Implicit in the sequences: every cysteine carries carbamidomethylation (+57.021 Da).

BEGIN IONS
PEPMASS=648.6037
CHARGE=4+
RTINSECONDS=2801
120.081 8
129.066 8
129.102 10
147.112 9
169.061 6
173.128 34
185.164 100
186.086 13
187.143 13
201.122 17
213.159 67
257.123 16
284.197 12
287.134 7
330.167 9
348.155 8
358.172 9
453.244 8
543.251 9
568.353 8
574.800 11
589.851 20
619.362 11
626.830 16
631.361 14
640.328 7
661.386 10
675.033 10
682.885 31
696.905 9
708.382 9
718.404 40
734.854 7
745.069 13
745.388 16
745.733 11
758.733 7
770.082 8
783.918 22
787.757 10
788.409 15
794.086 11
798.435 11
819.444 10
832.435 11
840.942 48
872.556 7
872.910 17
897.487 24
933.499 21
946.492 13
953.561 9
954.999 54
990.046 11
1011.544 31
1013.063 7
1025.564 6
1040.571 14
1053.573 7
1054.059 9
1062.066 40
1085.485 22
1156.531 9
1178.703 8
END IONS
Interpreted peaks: 147.112 [y(1) +K], 953.561 [y(8)], 1178.703 [y(10) +PK], 589.851 [y(10)++], 682.885 [y(12)++ +GE], 718.404 [y(13)++ +A], 783.918 [y(14)++ +M], 840.942 [y(15)++ +N], 897.487 [y(16)++ +I], 954.999 [y(17)++ +D], 1011.544 [y(18)++ +L], 1062.066 [y(19)++ +T], 708.382 [y(19)+++], 770.082 [y(21)+++ +GQ], 213.159 [b(2) +VL], 284.197 [b(3) +A], 798.435 [b(8)], 1025.564 [b(10) +IN], 129.102 [y(1)-H2O], 832.435 [y(15)-NH3++], 946.492 [y(17)-NH3++], 185.164 [a(2)], 129.066 [int AG], 186.086 [int GQ], 257.123 [int AGQ], 287.134 [int GQT], 330.167 [int TLD], 358.172 [int AGQT]
Peptide: VLAGQTLDINMAGEPKPDRPK[+43.0058]GLK
How sure: 75%
Next best: VLAGQTLDINMAGEPK[+43.0058]PDRPKGLK (confidence 10%)
Precursor neutral mass: 2590.386 Da

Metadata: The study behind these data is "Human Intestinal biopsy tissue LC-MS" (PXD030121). The material is from Homo sapiens. Recorded for this sample: material: colon biopsy tissue; clinical group: severe ulcerative colitis; treatment: none (no infliximab history). The enzyme used for digestion was trypsin. Spectra were acquired by HCD fragmentation; the instrument was Orbitrap Exploris 480.